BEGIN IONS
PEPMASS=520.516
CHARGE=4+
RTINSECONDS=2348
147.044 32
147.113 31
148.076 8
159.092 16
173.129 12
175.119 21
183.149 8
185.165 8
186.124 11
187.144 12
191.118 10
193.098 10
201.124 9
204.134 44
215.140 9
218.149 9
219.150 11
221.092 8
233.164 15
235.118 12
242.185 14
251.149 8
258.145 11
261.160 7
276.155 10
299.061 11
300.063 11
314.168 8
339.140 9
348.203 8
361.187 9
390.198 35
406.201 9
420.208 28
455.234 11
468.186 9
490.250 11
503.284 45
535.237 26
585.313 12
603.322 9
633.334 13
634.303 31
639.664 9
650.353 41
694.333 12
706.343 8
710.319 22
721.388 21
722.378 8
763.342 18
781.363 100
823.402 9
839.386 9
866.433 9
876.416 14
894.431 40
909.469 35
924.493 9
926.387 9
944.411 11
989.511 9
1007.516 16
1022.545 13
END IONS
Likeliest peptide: YGGDHTLEALIKFVDSEGK
Reliability: 99%
Modified residues: none
Chemical formula: C93H143N23O31
Bond coverage: 10 of 18
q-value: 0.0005
Measured neutral mass: 2078.035 Da
Order not fixed by the main ion series: Y1-G2, G3-A9, S16-E17
Labelled peaks: 781.363 is y7; 204.134 is y2; 909.469 is y8; 147.113 is y1; 634.303 is y6; 420.208 is y4; 535.237 is y5; 1022.545 is y9; 944.411 is b9; 455.234 is y8^2+; 186.124 is y2-H2O; 193.098 is a2; 221.092 is b2

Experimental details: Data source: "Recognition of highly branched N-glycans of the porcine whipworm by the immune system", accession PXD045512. Taxonomy: Trichuris suis. Digestion protease: trypsin. The instrument in this experiment was Q Exactive.